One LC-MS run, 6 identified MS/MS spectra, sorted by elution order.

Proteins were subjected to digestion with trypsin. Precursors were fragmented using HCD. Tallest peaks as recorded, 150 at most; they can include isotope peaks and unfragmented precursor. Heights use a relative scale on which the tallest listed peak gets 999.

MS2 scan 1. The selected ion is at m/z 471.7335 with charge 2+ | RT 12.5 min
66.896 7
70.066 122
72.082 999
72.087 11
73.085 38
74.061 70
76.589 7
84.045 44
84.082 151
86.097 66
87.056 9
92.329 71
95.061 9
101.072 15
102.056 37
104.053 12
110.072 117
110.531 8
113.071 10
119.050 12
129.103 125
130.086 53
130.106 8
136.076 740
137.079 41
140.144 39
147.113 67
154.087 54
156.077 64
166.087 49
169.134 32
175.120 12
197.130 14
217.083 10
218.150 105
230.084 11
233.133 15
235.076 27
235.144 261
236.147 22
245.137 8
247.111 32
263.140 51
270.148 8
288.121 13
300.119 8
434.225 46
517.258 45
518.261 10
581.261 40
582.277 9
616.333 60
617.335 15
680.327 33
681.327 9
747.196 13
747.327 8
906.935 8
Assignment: VYVM[Oxidation]SEAK
Probability correct: 0.99
Other contenders: none
Elemental formula: C41H67N9O14S
Mass error: -0.4 ppm
Intensity explained: 76%
Bonds covered: 5 of 7
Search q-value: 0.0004
Measured neutral mass: 941.452 Da
Annotation: imm(V) 72.082, imm(Y) 136.076, a2+ 235.144, imm(K-NH3) 84.082, y1-H2O+ 129.103, y2+ 218.150, y1+ 147.113, y6-CH4SO+ 616.333, y1-NH3+ 130.086, b2+ 263.140, y4+ 434.225, imm(E-H2O) 84.045, imm(Y) 13C 137.079, y5+ 581.261, imm(V) 13C 73.085, imm(E) 102.056, y6+ 680.327, int VM[Oxidation] 247.111, int M[Oxidation]S 235.076, a2+ 13C 236.147, y6-CH4SO+ 13C 617.335, int SEA 288.121, imm(M) 104.053, int SE 217.083, y6+ 13C 681.327, y1-H2O+ 13C 130.106

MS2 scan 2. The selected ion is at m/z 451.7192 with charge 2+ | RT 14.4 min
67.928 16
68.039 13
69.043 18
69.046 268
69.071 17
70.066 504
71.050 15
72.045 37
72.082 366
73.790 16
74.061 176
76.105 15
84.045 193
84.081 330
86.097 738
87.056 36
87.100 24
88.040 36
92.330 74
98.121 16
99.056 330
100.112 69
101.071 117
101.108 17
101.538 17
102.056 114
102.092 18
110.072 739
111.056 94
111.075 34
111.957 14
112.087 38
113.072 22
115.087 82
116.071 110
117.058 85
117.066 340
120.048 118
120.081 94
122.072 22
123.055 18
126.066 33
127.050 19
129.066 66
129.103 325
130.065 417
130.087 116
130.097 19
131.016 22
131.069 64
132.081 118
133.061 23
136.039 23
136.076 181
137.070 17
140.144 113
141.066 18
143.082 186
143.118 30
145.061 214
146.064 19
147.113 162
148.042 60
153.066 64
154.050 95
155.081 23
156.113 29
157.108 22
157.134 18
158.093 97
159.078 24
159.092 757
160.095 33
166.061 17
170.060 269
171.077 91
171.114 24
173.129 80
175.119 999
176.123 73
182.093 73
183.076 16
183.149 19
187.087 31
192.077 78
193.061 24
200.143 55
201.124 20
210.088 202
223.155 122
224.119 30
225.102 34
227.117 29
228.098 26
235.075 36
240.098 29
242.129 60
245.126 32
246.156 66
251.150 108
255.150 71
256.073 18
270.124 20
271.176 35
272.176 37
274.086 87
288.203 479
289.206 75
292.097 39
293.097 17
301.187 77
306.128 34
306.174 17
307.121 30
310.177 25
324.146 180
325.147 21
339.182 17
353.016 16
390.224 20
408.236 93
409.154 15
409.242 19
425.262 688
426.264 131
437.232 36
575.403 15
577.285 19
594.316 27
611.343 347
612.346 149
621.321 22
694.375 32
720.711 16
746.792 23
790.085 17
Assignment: GSM[Oxidation]WHIR
Probability correct: 0.98
Other contenders: none
Elemental formula: C39H59N13O10S
Mass error: +1.1 ppm
Intensity explained: 48%
Bonds covered: 5 of 6
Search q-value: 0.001
Measured neutral mass: 901.424 Da
Annotation: y1+ 175.119, imm(W) 159.092, imm(H) 110.072, imm(L/I) 86.097, y3+ 425.262, y2+ 288.203, y4+ 611.343, a2+ 117.066, b2+ 145.061, int WH 324.146, y4+ 13C 612.346, y3+ 13C 426.264, int HI-CO 223.155, int HI 251.150, y1-NH3+ 158.093, y3-NH3+ 408.236, b3-H2O+ 274.086, y2+ 13C 289.206, y1+ 13C 176.123, b3+ 292.097, imm(R-NH3) 112.087, int SM[Oxidation] 235.075, int WHI 437.232, y2-NH3+ 271.176, imm(H) 13C 111.075, imm(W) 13C 160.095, y5-CH4SO+ 694.375, y4-NH3+ 594.316, b3-CH4SO+ 228.098, imm(L/I) 13C 87.100, y1-H2O+ 157.108, int WH 13C 325.147, b2-H2O+ 127.050, b2+ 13C 146.064, y3-NH3+ 13C 409.242, y4++ 306.174

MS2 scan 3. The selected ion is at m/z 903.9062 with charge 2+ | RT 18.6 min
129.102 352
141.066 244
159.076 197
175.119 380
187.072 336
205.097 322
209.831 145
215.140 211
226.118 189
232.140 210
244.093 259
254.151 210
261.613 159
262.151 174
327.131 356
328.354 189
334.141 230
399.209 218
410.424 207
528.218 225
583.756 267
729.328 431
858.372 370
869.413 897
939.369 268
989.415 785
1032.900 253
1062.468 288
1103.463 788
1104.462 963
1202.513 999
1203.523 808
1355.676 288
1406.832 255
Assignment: FGEGTIVNMEGSGEHSR
Probability correct: 0.99
Other contenders: none
Elemental formula: C74H115N23O28S
Mass error: -1.3 ppm
Intensity explained: 62%
Bonds covered: 10 of 16
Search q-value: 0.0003
Measured neutral mass: 1805.798 Da
Annotation: y11+ 1202.513, y10+ 13C 1104.462, y11+ 13C 1203.523, y10+ 1103.463, y9+ 989.415, y7+ 729.328, y1+ 175.119, y8+ 858.372, int GE 187.072, b2+ 205.097, int GEG 244.093, int GT-H2O 141.066, b3+ 334.141, y3+ 399.209, int TI 215.140, int GT 159.076, y2+ 262.151

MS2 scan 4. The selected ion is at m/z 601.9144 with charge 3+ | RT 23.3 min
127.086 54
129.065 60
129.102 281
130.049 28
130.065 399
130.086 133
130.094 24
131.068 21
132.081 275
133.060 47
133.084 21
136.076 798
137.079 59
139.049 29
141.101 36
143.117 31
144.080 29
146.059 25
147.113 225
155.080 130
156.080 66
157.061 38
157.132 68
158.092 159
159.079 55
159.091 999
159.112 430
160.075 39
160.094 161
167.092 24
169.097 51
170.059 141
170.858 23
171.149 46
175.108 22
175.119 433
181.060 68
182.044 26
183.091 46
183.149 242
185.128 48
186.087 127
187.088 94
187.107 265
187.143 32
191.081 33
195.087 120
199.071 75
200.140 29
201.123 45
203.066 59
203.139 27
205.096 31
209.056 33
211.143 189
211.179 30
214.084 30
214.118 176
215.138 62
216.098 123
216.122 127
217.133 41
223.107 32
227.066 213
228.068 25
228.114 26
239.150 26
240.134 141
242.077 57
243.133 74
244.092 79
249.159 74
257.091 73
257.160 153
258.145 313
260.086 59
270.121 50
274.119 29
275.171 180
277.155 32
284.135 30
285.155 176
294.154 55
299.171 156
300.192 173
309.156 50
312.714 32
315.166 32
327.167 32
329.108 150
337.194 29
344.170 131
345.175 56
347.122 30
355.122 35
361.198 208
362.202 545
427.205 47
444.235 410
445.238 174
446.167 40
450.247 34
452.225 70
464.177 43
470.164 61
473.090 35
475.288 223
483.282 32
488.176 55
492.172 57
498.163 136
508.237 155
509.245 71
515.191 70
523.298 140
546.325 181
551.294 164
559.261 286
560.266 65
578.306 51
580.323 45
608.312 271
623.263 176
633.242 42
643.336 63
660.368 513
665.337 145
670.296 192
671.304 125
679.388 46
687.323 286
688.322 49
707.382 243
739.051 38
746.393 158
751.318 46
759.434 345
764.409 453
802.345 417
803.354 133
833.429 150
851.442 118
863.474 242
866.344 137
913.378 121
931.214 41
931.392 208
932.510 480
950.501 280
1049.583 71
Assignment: WSDGSYLEDQDM[Oxidation]WR
Probability correct: 0.99
Other contenders: none
Elemental formula: C78H106N20O28S
Mass error: +0.4 ppm
Intensity explained: 30%
Bonds covered: 8 of 13
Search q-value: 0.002
Measured neutral mass: 1802.721 Da
Annotation: imm(W) 159.091, imm(Y) 136.076, y1+ 175.119, y6-CH4SO+ 802.345, y3-CH4SO+ 444.235, y4-CH4SO+ 559.261, y5-CH4SO+ 687.323, y2+ 361.198, y7-CH4SO+ 931.392, y4+ 623.263, y3-CH4SO+ 13C 445.238, imm(W) 13C 160.094, y1-NH3+ 158.092, y3+ 508.237, y6+ 866.344, y6-CH4SO+ 13C 803.354, y2-NH3+ 344.170, y3+ 13C 509.245, b5-H2O+ 515.191, y4-CH4SO+ 13C 560.266, imm(Y) 13C 137.079, y2-NH3+ 13C 345.175, y5-CH4SO+ 13C 688.322, y5+ 751.318, b4+ 446.167, b2+ 274.119

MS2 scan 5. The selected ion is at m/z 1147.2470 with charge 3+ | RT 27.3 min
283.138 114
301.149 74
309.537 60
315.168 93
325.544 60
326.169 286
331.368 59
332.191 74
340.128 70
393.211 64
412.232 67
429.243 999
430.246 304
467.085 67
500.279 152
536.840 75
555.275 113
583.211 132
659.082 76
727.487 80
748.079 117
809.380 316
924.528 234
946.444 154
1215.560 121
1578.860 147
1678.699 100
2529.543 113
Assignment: HSDNELLHWM[Oxidation]VALDGKPLASGEVPLDVAPQGK
Probability correct: 0.90
Other contenders: none
Elemental formula: C152H239N41O48S
Mass error: -1.5 ppm
Intensity explained: 75%
Bonds covered: 8 of 31
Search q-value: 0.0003
Measured neutral mass: 3438.719 Da
Annotation: y4+ 429.243, b7+ 809.380, y4+ 13C 430.246, int EVP 326.169, y9+ 924.528, b8+ 946.444, y5+ 500.279, b5+ 583.211, b10-CH4SO+ 1215.560, int PQG 283.138, int PLASGE 555.275, y3-NH3+ 315.168, int DGK 301.149, y3+ 332.191, b3+ 340.128

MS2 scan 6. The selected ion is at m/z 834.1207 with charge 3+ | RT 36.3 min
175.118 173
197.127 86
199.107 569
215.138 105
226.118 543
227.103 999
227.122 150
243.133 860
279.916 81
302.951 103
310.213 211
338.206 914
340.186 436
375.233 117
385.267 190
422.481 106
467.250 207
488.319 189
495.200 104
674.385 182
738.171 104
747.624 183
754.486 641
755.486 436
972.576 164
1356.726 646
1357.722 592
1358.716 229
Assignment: [Gln->pyro-Glu]-QLIELPELPQPESAGQLWLTVR
Probability correct: 0.90
Other contenders: none
Elemental formula: C115H182N28O34
Mass error: +1.2 ppm
Intensity explained: 41%
Bonds covered: 6 of 21
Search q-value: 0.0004
Measured neutral mass: 2499.340 Da
Annotation: b3+ 338.206, y12+ 1356.726, y12+ 13C 1357.722, int ELP 340.186, y12+ 13C2 1358.716, a3+ 310.213, b4+ 467.250, y4+ 488.319, y1+ 175.118, y3+ 375.233, a2+ 197.127